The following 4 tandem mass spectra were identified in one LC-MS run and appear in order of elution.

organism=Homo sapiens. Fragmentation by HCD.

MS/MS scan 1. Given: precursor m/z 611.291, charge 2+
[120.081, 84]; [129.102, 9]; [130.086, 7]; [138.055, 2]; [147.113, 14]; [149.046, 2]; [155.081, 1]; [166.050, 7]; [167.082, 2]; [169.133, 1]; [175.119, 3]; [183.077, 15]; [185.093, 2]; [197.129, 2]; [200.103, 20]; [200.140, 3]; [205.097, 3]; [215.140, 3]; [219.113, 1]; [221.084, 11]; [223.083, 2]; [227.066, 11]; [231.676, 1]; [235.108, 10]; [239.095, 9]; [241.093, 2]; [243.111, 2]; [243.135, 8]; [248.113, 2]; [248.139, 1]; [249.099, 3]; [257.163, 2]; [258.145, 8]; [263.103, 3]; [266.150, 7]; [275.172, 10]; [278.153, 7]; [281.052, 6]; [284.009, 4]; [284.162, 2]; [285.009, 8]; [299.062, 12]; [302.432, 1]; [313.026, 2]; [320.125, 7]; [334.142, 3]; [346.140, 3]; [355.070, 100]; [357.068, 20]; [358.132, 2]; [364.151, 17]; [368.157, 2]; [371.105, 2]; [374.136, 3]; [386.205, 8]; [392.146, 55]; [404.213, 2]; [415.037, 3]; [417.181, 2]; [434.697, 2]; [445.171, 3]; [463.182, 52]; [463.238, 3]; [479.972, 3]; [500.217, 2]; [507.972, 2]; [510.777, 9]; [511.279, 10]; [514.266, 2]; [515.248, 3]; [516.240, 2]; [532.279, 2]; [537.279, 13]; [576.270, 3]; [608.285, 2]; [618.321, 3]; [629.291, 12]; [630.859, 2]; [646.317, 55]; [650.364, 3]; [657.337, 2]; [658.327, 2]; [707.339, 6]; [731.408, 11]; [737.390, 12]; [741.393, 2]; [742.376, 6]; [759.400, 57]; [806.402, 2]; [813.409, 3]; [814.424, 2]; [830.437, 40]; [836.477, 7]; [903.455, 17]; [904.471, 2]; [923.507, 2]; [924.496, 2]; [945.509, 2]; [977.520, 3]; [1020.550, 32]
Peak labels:
120.081	Imm-F
129.102	y1-H2O
130.086	y1-NH3
147.113	y1
219.113	internal-FA
227.066	b2-H2O
235.108	internal-DF-CO
243.111	internal-NQ
257.163	y2-H2O
258.145	y2-NH3
263.103	internal-DF
275.172	y2
334.142	internal-DFA
364.151	a3
374.136	b3-H2O
386.205	y3-H2O
392.146	b3
404.213	y3
445.171	b4-H2O
463.182	b4
514.266	y4-H2O
515.248	y4-NH3
532.279	y4
576.270	b5
629.291	y5-NH3
646.317	y5
741.393	y6-H2O
742.376	y6-NH3
759.400	y6
813.409	y7-NH3
830.437	y7
Candidate sequences:
  (ac)-SDFAINQEQK, confident, 99%
Protein: Small ribosomal subunit protein mS39 (PTCD3, Q96EY7)
Position in protein: 651-660

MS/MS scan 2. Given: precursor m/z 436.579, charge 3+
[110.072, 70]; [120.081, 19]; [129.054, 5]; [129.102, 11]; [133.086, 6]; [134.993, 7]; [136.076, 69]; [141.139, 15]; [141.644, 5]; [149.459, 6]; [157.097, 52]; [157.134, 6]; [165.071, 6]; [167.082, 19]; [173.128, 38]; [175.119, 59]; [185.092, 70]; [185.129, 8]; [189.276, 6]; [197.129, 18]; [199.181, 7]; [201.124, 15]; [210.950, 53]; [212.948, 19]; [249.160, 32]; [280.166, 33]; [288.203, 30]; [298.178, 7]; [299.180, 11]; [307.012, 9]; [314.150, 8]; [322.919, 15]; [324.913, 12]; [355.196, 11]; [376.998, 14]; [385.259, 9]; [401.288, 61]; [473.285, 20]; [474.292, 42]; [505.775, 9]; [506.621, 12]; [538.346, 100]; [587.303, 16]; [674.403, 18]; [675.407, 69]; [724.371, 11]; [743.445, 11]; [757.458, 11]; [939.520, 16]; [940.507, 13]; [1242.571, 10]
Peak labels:
110.072	Imm-H
136.076	Imm-Y
157.097	a2
157.134	internal-LA-CO
167.082	b2-H2O
173.128	internal-SL-CO
175.119	y1
185.092	b2
185.129	internal-LA
201.124	internal-SL
280.166	b3-H2O
288.203	y2
298.178	b3
401.288	y3
505.775	y8++
538.346	y4
675.407	y5
939.520	y7
Candidate sequences:
  PSLATYHHIIR, confident, 99%
Protein: Small ribosomal subunit protein mS39 (PTCD3, Q96EY7)
Position in protein: 367-377

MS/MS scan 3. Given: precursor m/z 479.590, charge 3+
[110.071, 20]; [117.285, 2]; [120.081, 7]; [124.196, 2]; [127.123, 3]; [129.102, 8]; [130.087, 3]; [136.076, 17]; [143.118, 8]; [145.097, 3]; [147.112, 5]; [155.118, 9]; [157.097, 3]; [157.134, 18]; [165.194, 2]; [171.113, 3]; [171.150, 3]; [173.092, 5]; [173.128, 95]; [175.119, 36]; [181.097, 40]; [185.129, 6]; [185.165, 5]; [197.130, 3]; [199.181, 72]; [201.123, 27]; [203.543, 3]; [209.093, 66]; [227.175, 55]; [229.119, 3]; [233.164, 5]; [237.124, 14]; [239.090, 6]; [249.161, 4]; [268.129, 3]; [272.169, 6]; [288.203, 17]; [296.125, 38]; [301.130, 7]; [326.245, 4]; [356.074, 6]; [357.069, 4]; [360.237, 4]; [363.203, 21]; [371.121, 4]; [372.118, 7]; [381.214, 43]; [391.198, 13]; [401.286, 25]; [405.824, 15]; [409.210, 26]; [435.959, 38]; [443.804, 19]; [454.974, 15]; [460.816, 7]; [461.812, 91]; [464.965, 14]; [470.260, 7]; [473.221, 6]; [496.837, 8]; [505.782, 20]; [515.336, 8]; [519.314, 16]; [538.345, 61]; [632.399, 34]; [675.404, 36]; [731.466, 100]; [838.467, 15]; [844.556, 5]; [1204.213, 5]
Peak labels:
110.071	Imm-H
136.076	Imm-Y
175.119	y1
209.093	b2-H2O
288.203	y2
296.125	b3-H2O
401.286	y3
409.210	b4-H2O
470.260	y7++
505.782	y8++
538.345	y4
675.404	y5
838.467	y6
Candidate sequences:
  EPSLATYHHIIR, fairly confident, 90%
Protein: Small ribosomal subunit protein mS39 (PTCD3, Q96EY7)
Position in protein: 366-377

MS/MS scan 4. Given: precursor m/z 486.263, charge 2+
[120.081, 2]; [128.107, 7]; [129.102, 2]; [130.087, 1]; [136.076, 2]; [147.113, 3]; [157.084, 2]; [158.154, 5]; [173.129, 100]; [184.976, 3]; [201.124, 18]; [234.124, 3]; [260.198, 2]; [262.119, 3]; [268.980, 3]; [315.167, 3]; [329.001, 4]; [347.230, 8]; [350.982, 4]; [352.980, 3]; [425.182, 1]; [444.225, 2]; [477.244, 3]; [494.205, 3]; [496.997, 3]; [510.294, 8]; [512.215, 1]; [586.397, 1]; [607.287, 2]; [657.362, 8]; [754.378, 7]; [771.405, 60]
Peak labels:
120.081	Imm-F
129.102	y1-H2O
130.087	y1-NH3
136.076	Imm-Y
147.113	y1
173.129	a2
201.124	b2
234.124	internal-NF-CO
260.198	y2
262.119	internal-NF
315.167	b3
347.230	y3
425.182	internal-NFY
444.225	b4-H2O
510.294	y4
512.215	internal-NFYS
607.287	b5-H2O
657.362	y5
754.378	y6-NH3
771.405	y6
Candidate sequences:
  SINFYSLK, confident, 99%
Protein: TBC1 domain family member 2B (TBC1D2B, Q9UPU7)
Position in protein: 214-221